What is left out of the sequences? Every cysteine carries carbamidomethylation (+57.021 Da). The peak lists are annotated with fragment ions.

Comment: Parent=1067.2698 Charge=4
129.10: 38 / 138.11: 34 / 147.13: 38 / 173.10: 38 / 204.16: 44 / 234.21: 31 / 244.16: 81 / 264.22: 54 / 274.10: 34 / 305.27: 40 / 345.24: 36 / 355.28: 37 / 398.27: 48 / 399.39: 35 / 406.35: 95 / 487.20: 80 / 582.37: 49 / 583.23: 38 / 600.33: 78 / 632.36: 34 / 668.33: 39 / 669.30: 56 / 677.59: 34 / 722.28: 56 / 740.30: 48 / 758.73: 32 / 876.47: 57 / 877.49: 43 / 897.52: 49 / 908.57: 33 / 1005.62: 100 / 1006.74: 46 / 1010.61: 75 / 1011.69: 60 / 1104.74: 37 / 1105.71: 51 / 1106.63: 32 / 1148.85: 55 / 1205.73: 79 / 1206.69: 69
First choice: unidentified

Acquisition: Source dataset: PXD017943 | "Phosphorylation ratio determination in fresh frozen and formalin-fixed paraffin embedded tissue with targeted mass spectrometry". Organism: Homo sapiens. Recorded for this sample: material: fresh frozen brain tissue; clinical group: normal brain. Acquired on Orbitrap Fusion Lumos. Low-resolution MS/MS; allow 0.5 m/z on fragment masses.